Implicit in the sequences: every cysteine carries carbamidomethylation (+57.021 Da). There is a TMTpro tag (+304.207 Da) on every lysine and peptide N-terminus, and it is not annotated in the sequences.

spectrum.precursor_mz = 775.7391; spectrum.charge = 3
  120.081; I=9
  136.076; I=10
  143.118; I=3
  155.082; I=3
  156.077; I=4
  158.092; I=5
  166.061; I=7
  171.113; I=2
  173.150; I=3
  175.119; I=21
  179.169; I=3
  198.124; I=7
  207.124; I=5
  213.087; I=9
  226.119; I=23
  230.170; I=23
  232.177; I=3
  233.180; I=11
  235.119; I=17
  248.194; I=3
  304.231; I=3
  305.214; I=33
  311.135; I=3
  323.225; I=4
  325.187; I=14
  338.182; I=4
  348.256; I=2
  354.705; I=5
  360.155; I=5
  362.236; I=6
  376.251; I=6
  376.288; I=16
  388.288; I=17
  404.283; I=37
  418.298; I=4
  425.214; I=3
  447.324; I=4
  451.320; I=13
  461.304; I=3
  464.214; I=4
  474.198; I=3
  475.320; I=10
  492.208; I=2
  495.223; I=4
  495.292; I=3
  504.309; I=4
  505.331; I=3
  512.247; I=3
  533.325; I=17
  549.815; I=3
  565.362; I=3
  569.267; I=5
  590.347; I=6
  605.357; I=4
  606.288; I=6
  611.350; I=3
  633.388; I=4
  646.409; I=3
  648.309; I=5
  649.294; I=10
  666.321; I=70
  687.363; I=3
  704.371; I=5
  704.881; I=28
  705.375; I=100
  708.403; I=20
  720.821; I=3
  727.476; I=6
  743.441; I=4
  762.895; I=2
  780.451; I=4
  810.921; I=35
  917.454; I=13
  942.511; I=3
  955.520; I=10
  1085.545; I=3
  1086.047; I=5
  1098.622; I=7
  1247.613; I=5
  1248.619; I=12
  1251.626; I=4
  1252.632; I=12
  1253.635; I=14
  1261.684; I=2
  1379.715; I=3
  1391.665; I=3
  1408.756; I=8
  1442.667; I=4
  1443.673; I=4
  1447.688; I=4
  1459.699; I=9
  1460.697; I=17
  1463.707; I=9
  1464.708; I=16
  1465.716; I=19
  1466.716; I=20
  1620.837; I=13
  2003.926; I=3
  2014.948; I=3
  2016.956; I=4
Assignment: VEGDPDFYKPGSSYR
Confidence: 99%
Close rivals: none in contention
Mods: only the fixed ones
Theoretical neutral mass: 2324.1934 Da
Mass error: +0.9 ppm
Intensity explained: 52%
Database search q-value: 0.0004
Neutral mass: 2324.195 Da
Peak labels: 175.119 = y1 +R | 338.182 = y2 +Y | 425.214 = y3 +S | 512.247 = y4 +S | 569.267 = y5 +G | 666.321 = y6 +P | 1098.622 = y7 +K | 549.815 = y7(2+) | 1261.684 = y8 +Y | 1408.756 = y9 +F | 704.881 = y9(2+) | 1620.837 = y11 +PD | 810.921 = y11(2+) | 404.283 = b1 +V | 533.325 = b2 +E | 590.347 = b3 +G | 705.375 = b4 +D | 917.454 = b6 +PD | 158.092 = y1-17 | 495.223 = y4-17 | 648.309 = y6-18 | 649.294 = y6-17 | 687.363 = b4-18 | 376.288 = a1 | 505.331 = a2 | 155.082 = internal PG | 213.087 = internal DP | 360.155 = internal PDF | 492.208 = internal PGSSY | 743.441 = internal FYK | 955.520 = internal PDFYK | 120.081 = immonium F | 136.076 = immonium Y | 305.214 = cleaved tag

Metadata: Origin (species): Rattus norvegicus. Sample conditions: material: whole brain. Digestion was done with trypsin. Precursors were fragmented using HCD; instrument: Orbitrap Fusion.